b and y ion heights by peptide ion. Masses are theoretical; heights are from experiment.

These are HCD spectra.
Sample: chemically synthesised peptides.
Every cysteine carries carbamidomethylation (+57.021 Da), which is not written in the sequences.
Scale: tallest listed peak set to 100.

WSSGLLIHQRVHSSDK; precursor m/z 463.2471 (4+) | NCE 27
147.1128 / 35% = y1
274.1186 / 12% = b2
365.1881 / 25% = y9³⁺
402.8828 / 12% = y10³⁺
436.2038 / 7% = y4
440.5775 / 7% = y11³⁺
478.2722 / 13% = y12³⁺
478.7491 / 35% = y8²⁺
497.2793 / 58% = y13³⁺
526.2900 / 73% = y14³⁺
547.2785 / 100% = y9²⁺
555.3007 / 93% = y15³⁺
568.6252 / 43% = b15³⁺
573.2627 / 7% = y5
603.8206 / 75% = y10²⁺
660.3625 / 75% = y11²⁺
716.9046 / 7% = y12²⁺
745.4153 / 72% = y13²⁺
788.9313 / 12% = y14²⁺

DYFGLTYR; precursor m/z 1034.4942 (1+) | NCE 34
175.1190 / 44% = y1
279.0975 / 19% = b2
338.1823 / 12% = y2
426.1660 / 13% = b3
439.2299 / 5% = y3
483.1874 / 41% = b4
552.3140 / 3% = y4
596.2715 / 9% = b5
609.3355 / 5% = y5
697.3192 / 9% = b6
756.4039 / 6% = y6
919.4672 / 100% = y7

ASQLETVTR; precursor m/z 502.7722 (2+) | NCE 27
159.0764 / 13% = b2
175.1190 / 6% = y1
276.1666 / 17% = y2
287.1350 / 25% = b3
375.2350 / 14% = y3
400.2191 / 12% = b4
423.7376 / 16% = y7²⁺
467.2536 / 9% = y8²⁺
476.2827 / 47% = y4
529.2617 / 3% = b5
605.3253 / 95% = y5
718.4094 / 100% = y6
846.4680 / 22% = y7
933.5000 / 3% = y8

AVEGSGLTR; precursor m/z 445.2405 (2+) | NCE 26
171.1128 / 36% = b2
175.1190 / 3% = y1
267.1557 / 2% = y5²⁺
276.1666 / 12% = y2
300.1554 / 4% = b3
360.1878 / 2% = y7²⁺
389.2507 / 3% = y3
409.7220 / 3% = y8²⁺
446.2722 / 9% = y4
533.3042 / 8% = y5
590.3256 / 45% = y6
719.3682 / 100% = y7

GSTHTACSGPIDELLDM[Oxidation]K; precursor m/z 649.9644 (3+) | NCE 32
145.0608 / 2% = b2
147.1128 / 21% = y1
294.1482 / 52% = y2
401.6610 / 2% = b8²⁺
409.1751 / 45% = y3
430.1718 / 11% = b9²⁺
478.6982 / 17% = b10²⁺
484.2150 / 11% = b5
522.2592 / 48% = y4
535.2402 / 4% = b11²⁺
545.2784 / 23% = y9²⁺
555.2521 / 21% = b6
592.7537 / 8% = b12²⁺
635.3433 / 34% = y5
657.2750 / 4% = b13²⁺
715.2828 / 21% = b7
764.3859 / 26% = y6
802.3148 / 14% = b8
859.3363 / 100% = b9
879.4128 / 81% = y7
992.4969 / 19% = y8
1069.4731 / 10% = b11
1089.5497 / 14% = y9
1146.5710 / 2% = y10
1184.5001 / 4% = b12
1313.5426 / 4% = b13

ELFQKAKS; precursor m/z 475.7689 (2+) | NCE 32
106.0499 / 14% = y1
234.1448 / 31% = y2
243.1339 / 41% = b2
305.1819 / 18% = y3
354.7056 / 38% = y6²⁺
390.2024 / 4% = b3
411.2476 / 16% = y7²⁺
423.2476 / 12% = b7²⁺
433.2769 / 58% = y4
561.3355 / 37% = y5
708.4039 / 100% = y6
717.3930 / 8% = b6
821.4880 / 4% = y7

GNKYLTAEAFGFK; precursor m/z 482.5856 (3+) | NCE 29
147.1128 / 19% = y1
172.0717 / 8% = b2
249.6392 / 13% = y4²⁺
285.1577 / 6% = y5²⁺
294.1812 / 17% = y2
300.1666 / 10% = b3
339.1845 / 10% = b6²⁺
349.6790 / 2% = y6²⁺
351.2027 / 64% = y3
374.7030 / 5% = b7²⁺
385.1976 / 8% = y7²⁺
435.7214 / 5% = y8²⁺
439.2243 / 4% = b8²⁺
463.2299 / 21% = b4
474.7429 / 1% = b9²⁺
498.2711 / 69% = y4
569.3082 / 100% = y5
576.3140 / 30% = b5
637.8426 / 10% = y11²⁺
677.3617 / 18% = b6
698.3508 / 85% = y6
748.3988 / 12% = b7
769.3879 / 62% = y7
870.4356 / 18% = y8
877.4414 / 5% = b8
948.4785 / 2% = b9
983.5197 / 2% = y9
1146.5830 / 1% = y10

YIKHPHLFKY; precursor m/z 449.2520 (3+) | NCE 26
182.0812 / 32% = y1
271.6579 / 1% = b4²⁺
277.1547 / 15% = b2
310.1761 / 12% = y2
354.1974 / 8% = y5²⁺
388.7137 / 8% = b6²⁺
402.7238 / 79% = y6²⁺
405.2496 / 4% = b3
445.2558 / 13% = b7²⁺
457.2445 / 8% = y3
471.2532 / 29% = y7²⁺
518.7900 / 11% = b8²⁺
535.3007 / 100% = y8²⁺
542.3085 / 14% = b4
570.3286 / 14% = y4
582.8375 / 22% = b9²⁺
591.8428 / 77% = y9²⁺
707.3875 / 8% = y5
776.4202 / 2% = b6
804.4403 / 28% = y6
889.5043 / 4% = b7
941.4992 / 6% = y7
1036.5728 / 3% = b8

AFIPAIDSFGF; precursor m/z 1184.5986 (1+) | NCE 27
166.0863 / 2% = y1
219.1128 / 15% = b2
223.1077 / 2% = y2
332.1969 / 11% = b3
370.1761 / 4% = y3
429.2496 / 6% = b4
500.2867 / 34% = b5
572.2351 / 3% = y5
613.3708 / 6% = b6
685.3192 / 6% = y6
815.4298 / 7% = b8
853.4091 / 100% = y8
962.4982 / 4% = b9
966.4931 / 10% = y9
1019.5197 / 10% = b10

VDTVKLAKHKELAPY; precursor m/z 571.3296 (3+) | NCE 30
182.0812 / 2% = y1
215.1026 / 12% = b2
279.1339 / 100% = y2
316.1503 / 10% = b3
350.1711 / 5% = y3
415.2187 / 2% = b4
429.2294 / 5% = y7²⁺
560.8455 / 2% = b10²⁺
625.3668 / 2% = b11²⁺
649.3850 / 4% = y11²⁺
656.3978 / 3% = b6
681.9088 / 5% = b12²⁺
698.9192 / 3% = y12²⁺
717.4274 / 65% = b13²⁺
720.3926 / 2% = y6
727.4349 / 3% = b7
749.4431 / 9% = y13²⁺
806.9565 / 11% = y14²⁺
857.4516 / 2% = y7

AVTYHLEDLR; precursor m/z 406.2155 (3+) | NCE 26
171.1128 / 16% = b2
175.1190 / 4% = y1
288.2030 / 17% = y2
391.7114 / 87% = y6²⁺
403.2299 / 5% = y3
473.2431 / 17% = y7²⁺
523.7669 / 100% = y8²⁺
532.2725 / 17% = y4
573.3011 / 14% = y9²⁺
645.3566 / 33% = y5
782.4155 / 19% = y6
945.4789 / 1% = y7

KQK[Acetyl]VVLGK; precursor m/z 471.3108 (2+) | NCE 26
147.1128 / 41% = y1
204.1343 / 100% = y2
257.1608 / 3% = b2
263.6710 / 2% = b4²⁺
313.2052 / 3% = b5²⁺
317.2183 / 50% = y3
398.2580 / 11% = b7²⁺
407.2633 / 11% = y7²⁺
416.2867 / 21% = y4
427.2664 / 9% = b3
515.3552 / 19% = y5
526.3348 / 23% = b4
625.4032 / 59% = b5
685.4607 / 48% = y6
738.4872 / 62% = b6
795.5087 / 34% = b7
813.5193 / 87% = y7

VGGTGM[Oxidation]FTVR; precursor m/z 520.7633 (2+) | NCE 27
157.0972 / 39% = b2
175.1190 / 19% = y1
214.1186 / 21% = b3
274.1874 / 11% = y2
315.1663 / 14% = b4
335.1731 / 3% = y5²⁺
363.6838 / 10% = y6²⁺
372.1878 / 2% = b5
375.2350 / 20% = y3
414.2076 / 25% = y7²⁺
442.7184 / 38% = y8²⁺
471.2291 / 49% = y9²⁺
519.2231 / 3% = b6
522.3035 / 38% = y4
666.2916 / 1% = b7
669.3389 / 18% = y5
726.3604 / 78% = y6
767.3392 / 1% = b8
827.4080 / 19% = y7
866.4077 / 4% = b9
884.4294 / 42% = y8
941.4509 / 100% = y9